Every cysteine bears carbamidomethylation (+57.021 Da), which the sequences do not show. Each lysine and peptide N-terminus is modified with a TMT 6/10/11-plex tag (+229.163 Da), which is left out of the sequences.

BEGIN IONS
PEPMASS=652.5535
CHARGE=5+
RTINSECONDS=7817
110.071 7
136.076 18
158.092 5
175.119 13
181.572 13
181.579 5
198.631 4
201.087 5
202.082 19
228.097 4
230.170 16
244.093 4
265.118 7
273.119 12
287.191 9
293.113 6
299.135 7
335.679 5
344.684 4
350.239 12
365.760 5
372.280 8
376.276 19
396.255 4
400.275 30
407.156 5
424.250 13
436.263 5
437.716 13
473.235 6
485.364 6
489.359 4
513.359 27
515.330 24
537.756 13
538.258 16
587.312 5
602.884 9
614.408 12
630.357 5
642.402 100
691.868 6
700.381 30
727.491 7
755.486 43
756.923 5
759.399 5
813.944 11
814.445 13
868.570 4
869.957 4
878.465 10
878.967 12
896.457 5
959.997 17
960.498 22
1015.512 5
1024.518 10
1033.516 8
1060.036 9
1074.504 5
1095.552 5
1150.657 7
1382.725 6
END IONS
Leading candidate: GLIEIISNAAEYENIPIRHHEDNLLR (almost certain)
Modified residues: only the fixed ones | Chemical formula: C141[13C]4H233N40[15N]O44 | Monoisotopic mass: 3257.7360 Da | Error: -1.5 ppm | Explained intensity: 76% | Protein: U5 small nuclear ribonucleoprotein 200 kDa helicase (Snrnp200, Q6P4T2) | Location: 1844-1869 | Protein's organism: Mus musculus | Precursor neutral mass: 3257.731 Da | Residues the ladder does not order: S7-N8, P16-R18, N23-L25
Annotated peaks:
- imm(H), 110.071
- imm(Y), 136.076
- y1-NH3, 158.092
- y1, 175.119
- internal-AE, 201.087
- internal-SN, 202.082
- tag ion, 230.170
- internal-EN, 244.093
- internal-EY-CO, 265.118
- internal-SNA, 273.119
- b1, 287.191
- internal-EY, 293.113
- a2, 372.280
- b2, 400.275
- internal-YEN, 407.156
- a3, 485.364
- b3, 513.359
- y4, 515.330
- a4, 614.408
- y5, 630.357
- b4, 642.402
- y11-NH3²⁺, 691.868
- y11²⁺, 700.381
- a5, 727.491
- b5, 755.486
- y12²⁺, 756.923
- y6, 759.399
- y13²⁺, 813.944
- y13²⁺ iso1, 814.445
- b6, 868.570
- y14-NH3²⁺, 869.957
- y14²⁺, 878.465
- y14²⁺ iso1, 878.967
- y7, 896.457
- y15²⁺, 959.997
- y15²⁺ iso1, 960.498
- y8-H2O, 1015.512
- y16²⁺, 1024.518
- y8, 1033.516
- y17²⁺, 1060.036
- y18²⁺, 1095.552
- y11-NH3, 1382.725

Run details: The sample analysed here came from Mus musculus. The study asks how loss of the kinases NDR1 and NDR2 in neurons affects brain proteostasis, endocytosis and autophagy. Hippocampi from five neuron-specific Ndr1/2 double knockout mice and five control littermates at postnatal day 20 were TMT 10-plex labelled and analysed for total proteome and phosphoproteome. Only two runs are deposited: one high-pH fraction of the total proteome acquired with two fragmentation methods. The sample: strain: C57BL/6J background; material: hippocampus; time: postnatal day 20; extract: total proteome (phospho-enrichment flow-through), high-pH reversed-phase fraction; tmt mix: 5 control and 5 Ndr1/2 double knockout hippocampi; fraction: high-pH fraction 4. The enzyme used for digestion was trypsin. The fragmentation method was HCD, and the measurements were made on Orbitrap Eclipse.